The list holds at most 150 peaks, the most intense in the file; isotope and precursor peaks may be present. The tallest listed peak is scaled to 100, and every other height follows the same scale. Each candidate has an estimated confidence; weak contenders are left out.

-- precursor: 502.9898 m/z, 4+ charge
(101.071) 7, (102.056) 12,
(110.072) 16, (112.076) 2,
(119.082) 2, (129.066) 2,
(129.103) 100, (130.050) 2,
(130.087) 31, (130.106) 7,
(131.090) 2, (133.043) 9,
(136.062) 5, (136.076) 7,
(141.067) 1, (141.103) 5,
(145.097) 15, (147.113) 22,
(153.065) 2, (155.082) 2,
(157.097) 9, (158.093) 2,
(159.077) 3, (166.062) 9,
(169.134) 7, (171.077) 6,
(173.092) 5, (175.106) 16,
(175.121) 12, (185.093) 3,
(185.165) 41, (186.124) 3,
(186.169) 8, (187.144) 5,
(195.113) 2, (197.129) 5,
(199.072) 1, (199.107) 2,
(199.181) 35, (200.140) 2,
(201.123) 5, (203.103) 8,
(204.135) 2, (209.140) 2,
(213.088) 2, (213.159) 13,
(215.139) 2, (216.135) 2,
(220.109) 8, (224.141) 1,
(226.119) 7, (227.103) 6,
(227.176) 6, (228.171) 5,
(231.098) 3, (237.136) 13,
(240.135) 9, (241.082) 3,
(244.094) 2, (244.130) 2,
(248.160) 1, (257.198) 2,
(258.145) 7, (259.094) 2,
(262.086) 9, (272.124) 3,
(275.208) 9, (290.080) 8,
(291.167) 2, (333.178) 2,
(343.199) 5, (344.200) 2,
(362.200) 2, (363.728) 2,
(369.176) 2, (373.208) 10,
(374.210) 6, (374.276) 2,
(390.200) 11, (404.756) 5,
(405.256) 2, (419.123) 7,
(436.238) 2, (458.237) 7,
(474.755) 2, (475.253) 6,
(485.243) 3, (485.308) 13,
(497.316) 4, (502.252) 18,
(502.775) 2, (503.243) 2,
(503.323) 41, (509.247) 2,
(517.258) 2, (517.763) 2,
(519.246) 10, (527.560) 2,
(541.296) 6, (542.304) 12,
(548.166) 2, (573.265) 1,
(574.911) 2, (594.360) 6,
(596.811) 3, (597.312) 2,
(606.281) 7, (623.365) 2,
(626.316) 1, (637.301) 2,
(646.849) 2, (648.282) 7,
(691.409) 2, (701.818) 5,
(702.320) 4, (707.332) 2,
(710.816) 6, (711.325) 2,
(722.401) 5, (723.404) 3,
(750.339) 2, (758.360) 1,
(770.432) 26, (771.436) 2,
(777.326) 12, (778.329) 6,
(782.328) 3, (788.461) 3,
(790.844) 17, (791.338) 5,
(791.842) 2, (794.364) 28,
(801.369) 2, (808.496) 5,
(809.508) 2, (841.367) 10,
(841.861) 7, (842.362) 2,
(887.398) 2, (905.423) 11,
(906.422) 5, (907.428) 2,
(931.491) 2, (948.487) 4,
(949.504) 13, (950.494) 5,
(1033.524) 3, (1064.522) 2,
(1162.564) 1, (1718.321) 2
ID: IITTC(+57.02)EEEKKEEEGGEK
Assignment confidence: 0.99
Mass error: -0.3 ppm
Explained intensity: 37%
Cleavages seen: 12 of 16
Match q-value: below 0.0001
Protein's organism: Neurospora crassa
What each peak is:
147.113: y_1+
333.178: y_3+
390.200: y_4+
519.246: y_5+
648.282: y_6+
777.326: y_7+
905.423: y_8+
1033.524: y_9+
517.258: y_9++
1162.564: y_10+
790.844: y_13++
527.560: y_13+++
841.367: y_14++
227.176: b_2+
129.103: y_1-H2O+
130.087: y_1-NH3+
258.145: y_2-H2O+
573.265: y_10-NH3++
637.301: y_11-H2O++
701.818: y_12-H2O++
782.328: y_13-NH3++
801.369: b_13-H2O++
199.181: a_2+
244.094: int. EGG
419.123: int. C(+57.02)EE
548.166: int. C(+57.02)EEE
102.056: imm E
133.043: imm C(cam)
130.106: y_1-H2O+ 13C
131.090: y_1-NH3+ 13C
517.763: y_9++ 13C
702.320: y_12-H2O++ 13C
778.329: y_7+ 13C
841.861: y_14++ 13C
842.362: y_14++ 13C2
906.422: y_8+ 13C
907.428: y_8+ 13C2

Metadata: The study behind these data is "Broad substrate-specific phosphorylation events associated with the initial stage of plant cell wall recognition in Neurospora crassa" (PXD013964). This sample is of Neurospora crassa origin. Sample details: strain: FGSC 2489; genotype: wild type; medium: Vogel's salts, pre-grown on 2% sucrose; treatment: D-galacturonic acid + L-rhamnose; dose: 1 mM each; time: 2 minute. Proteolysis was carried out with trypsin. Instrument used: Q Exactive.